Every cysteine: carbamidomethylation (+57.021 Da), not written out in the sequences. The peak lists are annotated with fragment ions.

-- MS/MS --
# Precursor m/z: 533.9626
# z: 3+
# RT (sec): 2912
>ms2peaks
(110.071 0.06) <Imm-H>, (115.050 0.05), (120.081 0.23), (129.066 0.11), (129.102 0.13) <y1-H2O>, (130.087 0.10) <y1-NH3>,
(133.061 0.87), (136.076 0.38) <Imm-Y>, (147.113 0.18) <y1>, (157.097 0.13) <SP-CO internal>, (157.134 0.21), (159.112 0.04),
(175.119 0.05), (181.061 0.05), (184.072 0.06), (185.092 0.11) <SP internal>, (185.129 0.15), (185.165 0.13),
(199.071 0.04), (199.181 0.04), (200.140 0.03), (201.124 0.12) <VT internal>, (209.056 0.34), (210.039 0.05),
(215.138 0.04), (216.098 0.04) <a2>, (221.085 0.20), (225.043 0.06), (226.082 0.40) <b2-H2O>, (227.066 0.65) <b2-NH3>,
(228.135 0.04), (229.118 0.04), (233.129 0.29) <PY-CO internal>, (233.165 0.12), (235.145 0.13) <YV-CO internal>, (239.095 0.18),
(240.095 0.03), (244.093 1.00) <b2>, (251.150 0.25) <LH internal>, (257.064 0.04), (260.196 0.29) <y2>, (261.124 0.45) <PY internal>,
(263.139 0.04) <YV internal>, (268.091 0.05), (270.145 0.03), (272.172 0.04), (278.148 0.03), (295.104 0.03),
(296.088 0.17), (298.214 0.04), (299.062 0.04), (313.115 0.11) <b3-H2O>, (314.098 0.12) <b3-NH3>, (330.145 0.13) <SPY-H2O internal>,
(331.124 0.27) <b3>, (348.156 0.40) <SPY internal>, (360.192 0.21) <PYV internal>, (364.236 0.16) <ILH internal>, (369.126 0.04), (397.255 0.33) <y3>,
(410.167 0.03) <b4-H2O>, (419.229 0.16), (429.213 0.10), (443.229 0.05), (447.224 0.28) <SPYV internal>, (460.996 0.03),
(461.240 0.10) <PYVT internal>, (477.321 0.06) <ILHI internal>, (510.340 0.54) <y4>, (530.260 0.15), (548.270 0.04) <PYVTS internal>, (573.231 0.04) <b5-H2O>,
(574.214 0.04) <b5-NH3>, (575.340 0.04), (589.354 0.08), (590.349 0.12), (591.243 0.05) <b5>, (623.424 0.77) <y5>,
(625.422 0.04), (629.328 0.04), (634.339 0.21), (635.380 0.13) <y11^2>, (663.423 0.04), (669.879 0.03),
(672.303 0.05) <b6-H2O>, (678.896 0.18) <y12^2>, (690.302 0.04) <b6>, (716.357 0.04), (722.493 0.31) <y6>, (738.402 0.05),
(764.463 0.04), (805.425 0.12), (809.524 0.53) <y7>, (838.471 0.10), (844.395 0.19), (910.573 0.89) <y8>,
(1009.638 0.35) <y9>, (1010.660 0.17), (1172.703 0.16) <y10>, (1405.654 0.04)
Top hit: DQSPYVTSVILHIK
Posterior probability: 98%
Alternatives: n/a
Error: -0.5 ppm
Bond coverage: 12 of 13
Source protein: Vacuolar protein sorting-associated protein 53 homolog (VPS53, Q5VIR6)

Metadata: The material is from Homo sapiens. Spectra were acquired by HCD fragmentation.